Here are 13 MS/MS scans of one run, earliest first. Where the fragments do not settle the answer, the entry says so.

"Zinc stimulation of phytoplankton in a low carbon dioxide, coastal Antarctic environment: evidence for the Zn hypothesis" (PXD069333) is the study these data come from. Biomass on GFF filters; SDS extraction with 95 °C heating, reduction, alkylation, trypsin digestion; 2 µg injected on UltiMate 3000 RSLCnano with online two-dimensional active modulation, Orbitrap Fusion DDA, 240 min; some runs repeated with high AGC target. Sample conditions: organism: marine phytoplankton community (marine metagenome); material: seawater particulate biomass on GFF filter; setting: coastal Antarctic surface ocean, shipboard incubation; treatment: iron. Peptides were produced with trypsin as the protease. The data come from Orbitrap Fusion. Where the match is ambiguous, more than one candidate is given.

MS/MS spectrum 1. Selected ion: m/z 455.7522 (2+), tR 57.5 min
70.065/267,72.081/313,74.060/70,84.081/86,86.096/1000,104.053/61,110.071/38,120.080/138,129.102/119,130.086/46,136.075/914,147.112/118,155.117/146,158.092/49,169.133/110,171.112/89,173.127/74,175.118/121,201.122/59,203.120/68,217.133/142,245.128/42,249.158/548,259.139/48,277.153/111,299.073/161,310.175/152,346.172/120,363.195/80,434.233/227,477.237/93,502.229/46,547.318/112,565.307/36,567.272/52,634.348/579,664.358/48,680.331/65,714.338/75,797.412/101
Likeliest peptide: LYSIASTR
Probability correct: 80%
Alternative assignments: IYSLGTTR [5%]
Observed mass: 909.490 Da
Assignments for the leading candidate: 175.118 y1, 363.195 y3, 434.233 y4, 547.318 y5, 634.348 y6, 797.412 y7, 277.153 b2, 158.092 y1-NH3, 259.139 y2-NH3, 346.172 b3-H2O, 249.158 a2, 173.127 int. SI-CO, 201.122 int. SI, 74.060 imm(T), 86.096 imm(L/I), 136.075 imm(Y)

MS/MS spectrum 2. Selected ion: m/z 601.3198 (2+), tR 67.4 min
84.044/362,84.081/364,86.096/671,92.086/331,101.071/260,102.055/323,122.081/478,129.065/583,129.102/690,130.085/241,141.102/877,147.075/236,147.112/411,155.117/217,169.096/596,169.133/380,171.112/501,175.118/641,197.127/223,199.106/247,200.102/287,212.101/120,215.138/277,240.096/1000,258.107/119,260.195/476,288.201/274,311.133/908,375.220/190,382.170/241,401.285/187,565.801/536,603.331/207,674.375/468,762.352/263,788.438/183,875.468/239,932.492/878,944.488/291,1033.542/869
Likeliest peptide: APTGSNC(pam)VLLR
Probability correct: 70%
Observed mass: 1200.625 Da
Assignments: 175.118 y1, 288.201 y2, 401.285 y3, 788.438 y6, 875.468 y7, 932.492 y8, 1033.542 y9, 565.801 y10++, 169.096 b2, 141.102 a2, 86.096 imm(L/I)

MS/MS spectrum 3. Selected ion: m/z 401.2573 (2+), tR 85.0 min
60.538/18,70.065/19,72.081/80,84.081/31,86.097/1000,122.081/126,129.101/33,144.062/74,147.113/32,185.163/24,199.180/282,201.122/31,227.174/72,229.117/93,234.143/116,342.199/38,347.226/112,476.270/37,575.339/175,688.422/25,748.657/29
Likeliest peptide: no reliable match
Observed mass: 800.500 Da

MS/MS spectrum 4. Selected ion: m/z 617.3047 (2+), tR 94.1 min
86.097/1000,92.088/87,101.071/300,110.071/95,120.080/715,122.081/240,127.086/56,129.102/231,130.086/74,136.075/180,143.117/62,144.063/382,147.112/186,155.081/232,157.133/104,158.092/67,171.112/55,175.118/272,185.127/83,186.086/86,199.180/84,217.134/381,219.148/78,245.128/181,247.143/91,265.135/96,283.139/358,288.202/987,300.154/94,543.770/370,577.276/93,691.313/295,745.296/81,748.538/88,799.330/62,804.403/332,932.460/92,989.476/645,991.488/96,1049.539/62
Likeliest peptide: no confident match
Observed mass: 1232.595 Da

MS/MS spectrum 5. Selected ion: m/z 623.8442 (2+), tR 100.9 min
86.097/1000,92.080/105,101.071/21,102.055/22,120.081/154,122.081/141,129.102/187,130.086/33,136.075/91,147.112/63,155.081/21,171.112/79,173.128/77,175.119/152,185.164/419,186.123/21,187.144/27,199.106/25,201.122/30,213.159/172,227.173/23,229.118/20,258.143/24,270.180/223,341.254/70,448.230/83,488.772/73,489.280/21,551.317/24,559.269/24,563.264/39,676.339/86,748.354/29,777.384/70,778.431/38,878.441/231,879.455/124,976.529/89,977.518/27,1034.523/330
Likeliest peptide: IVGVTTLDC(pam)VR
Probability correct: 75%
Observed mass: 1245.674 Da
Assignments: 175.119 y1, 448.230 y3, 563.264 y4, 676.339 y5, 777.384 y6, 878.441 y7, 977.518 y8, 1034.523 y9, 213.159 b2, 270.180 b3, 185.164 a2, 173.128 int. VT-CO, 201.122 int. VT, 229.118 int. LD, 258.143 int. GVT, 86.097 imm(L/I)

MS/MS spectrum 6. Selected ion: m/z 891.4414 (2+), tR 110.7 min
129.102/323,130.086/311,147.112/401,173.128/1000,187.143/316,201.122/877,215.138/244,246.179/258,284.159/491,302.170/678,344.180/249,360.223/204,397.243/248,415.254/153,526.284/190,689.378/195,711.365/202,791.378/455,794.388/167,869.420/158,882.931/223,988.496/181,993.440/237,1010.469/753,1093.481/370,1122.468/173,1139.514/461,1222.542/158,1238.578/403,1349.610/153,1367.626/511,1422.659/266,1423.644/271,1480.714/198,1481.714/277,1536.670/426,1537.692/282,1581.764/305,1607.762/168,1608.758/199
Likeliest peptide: TVTLEVEPSDSIENVK and a sodium ion in place of a proton (+21.982 Da), position not fixed by the fragments
Probability correct: 90%
Observed mass: 1780.868 Da
Assignments: 147.112 y1, 246.179 y2, 360.223 y3, 689.378 y6, 988.496 y9, 1139.514 y10, 1238.578 y11, 1367.626 y12, 1480.714 y13, 1581.764 y14, 791.378 y14++, 201.122 b2, 302.170 b3, 415.254 b4, 794.388 b7, 1422.659 b13, 129.102 y1-H2O, 130.086 y1-NH3, 1349.610 y12-H2O, 284.159 b3-H2O, 397.243 b4-H2O, 526.284 b5-H2O, 173.128 a2, 882.931 prec-NH3++, 187.143 int. TL-CO, 215.138 int. TL, 344.180 int. TLE, 1481.714 y13 isotope

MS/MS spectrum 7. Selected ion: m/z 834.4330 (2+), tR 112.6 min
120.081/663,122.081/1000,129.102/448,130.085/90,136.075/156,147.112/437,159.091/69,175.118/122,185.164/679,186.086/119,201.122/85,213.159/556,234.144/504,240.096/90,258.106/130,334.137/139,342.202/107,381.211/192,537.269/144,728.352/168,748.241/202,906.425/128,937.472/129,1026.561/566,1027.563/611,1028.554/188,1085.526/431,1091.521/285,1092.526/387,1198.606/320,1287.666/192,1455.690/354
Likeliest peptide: VLEQLTEQQPVFSK, carrying a sodium ion in place of a proton (+21.982 Da) at an undetermined site
Probability correct: 90%
Observed mass: 1666.851 Da
Assignments: 147.112 y1, 234.144 y2, 381.211 y3, 1085.526 y9, 1198.606 y10, 1455.690 y12, 728.352 y12++, 213.159 b2, 342.202 b3, 1091.521 b9, 1287.666 b11, 129.102 y1-H2O, 130.085 y1-NH3, 185.164 a2, 240.096 int. EQ-H2O, 258.106 int. EQ, 120.081 imm(F), 1092.526 b9 isotope

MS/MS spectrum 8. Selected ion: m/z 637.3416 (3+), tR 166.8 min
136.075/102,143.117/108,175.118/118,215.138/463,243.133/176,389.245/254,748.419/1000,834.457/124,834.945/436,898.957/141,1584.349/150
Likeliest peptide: LEGDPLM(ox)IKGFYD(me)ILR
Probability correct: 20%
Alternative assignments: LEGDPLM(ox)IK(me)GFYDILR [15%]
Observed mass: 1909.003 Da
Assignments for the leading candidate: 175.118 y1, 748.419 y12++, 898.957 y15++, 243.133 b2, 215.138 a2, 136.075 imm(Y)

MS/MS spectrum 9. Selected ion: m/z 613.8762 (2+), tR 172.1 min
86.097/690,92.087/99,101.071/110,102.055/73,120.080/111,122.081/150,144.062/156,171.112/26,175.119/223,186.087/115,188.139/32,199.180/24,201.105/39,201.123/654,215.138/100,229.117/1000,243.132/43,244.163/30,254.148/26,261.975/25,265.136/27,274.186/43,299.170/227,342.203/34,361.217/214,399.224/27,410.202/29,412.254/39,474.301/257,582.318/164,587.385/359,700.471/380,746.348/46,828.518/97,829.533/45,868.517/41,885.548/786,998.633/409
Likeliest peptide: unidentified
Observed mass: 1225.738 Da

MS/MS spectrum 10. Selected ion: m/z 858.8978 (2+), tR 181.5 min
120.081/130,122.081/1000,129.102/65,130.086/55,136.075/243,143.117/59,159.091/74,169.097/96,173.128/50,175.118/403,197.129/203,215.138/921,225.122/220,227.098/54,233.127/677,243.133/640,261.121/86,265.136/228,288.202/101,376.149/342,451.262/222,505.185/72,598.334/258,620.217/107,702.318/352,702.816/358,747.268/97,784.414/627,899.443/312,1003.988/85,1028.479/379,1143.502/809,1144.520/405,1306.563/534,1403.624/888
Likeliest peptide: ELAPYDP(ox)DWYYIR
Probability correct: 40%
Alternative assignments: ELAPYDPDW(ox)YYIR [35%]
Observed mass: 1715.781 Da
Assignments for the leading candidate: 175.118 y1, 288.202 y2, 451.262 y3, 1028.479 y7, 1143.502 y8, 1306.563 y9, 1403.624 y10, 702.318 y10++, 243.133 b2, 225.122 b2-H2O, 215.138 a2, 169.097 int. AP, 233.127 int. PY-CO, 261.121 int. PY, 376.149 int. PYD, 136.075 imm(Y), 159.091 imm(W), 702.816 y10++ isotope

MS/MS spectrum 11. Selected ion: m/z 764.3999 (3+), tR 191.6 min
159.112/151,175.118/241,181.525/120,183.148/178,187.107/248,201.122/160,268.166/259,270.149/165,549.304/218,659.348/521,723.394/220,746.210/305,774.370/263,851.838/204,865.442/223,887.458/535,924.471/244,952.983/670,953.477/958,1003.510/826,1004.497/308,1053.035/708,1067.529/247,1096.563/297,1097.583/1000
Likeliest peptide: VSVTGSAESLIQPLLDNQLER, carrying a sodium ion in place of a proton (+21.982 Da) at an undetermined site
Probability correct: 90%
Observed mass: 2290.178 Da
Assignments: 175.118 y1, 659.348 y5, 774.370 y6, 887.458 y7, 1097.583 y9, 549.304 y9++, 924.471 y16++, 952.983 y17++, 1003.510 y18++, 1053.035 y19++, 1096.563 y20++, 187.107 b2, 268.166 b3-H2O, 159.112 a2, 201.122 int. VT, 953.477 y17++ isotope

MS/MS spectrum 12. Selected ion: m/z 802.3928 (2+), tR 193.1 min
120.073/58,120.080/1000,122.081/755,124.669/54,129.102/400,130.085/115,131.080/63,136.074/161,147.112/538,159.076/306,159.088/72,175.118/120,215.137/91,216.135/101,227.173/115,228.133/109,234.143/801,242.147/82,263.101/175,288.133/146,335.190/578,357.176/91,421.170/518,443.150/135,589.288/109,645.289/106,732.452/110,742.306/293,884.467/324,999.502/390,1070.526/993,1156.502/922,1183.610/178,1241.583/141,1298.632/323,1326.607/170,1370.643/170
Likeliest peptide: GTFDIADTLAEITSK + a sodium ion in place of a proton (+21.982 Da) (site open)
Probability correct: 90%
Observed mass: 1602.771 Da
Assignments: 147.112 y1, 234.143 y2, 335.190 y3, 884.467 y8, 999.502 y9, 1070.526 y10, 1183.610 y11, 1298.632 y12, 159.076 b2, 421.170 b4, 1156.502 b11, 1370.643 b13, 129.102 y1-H2O, 130.085 y1-NH3, 216.135 y2-H2O, 288.133 b3-H2O, 131.080 a2, 215.137 int. TL, 263.101 int. FD, 120.080 imm(F)

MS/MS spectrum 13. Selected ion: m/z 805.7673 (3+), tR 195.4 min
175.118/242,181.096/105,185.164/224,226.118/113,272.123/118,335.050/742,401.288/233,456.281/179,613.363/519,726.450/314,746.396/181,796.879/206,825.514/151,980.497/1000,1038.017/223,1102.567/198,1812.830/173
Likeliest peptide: LVKDPEEIAPFAEEVLPDLIR plus a sodium ion in place of a proton (+21.982 Da), site not determined
Probability correct: 40%
Observed mass: 2414.280 Da
Assignments: 175.118 y1, 401.288 y3, 613.363 y5, 726.450 y6, 825.514 y7, 746.396 y13++, 980.497 y17++, 1038.017 y18++, 456.281 b4, 185.164 a2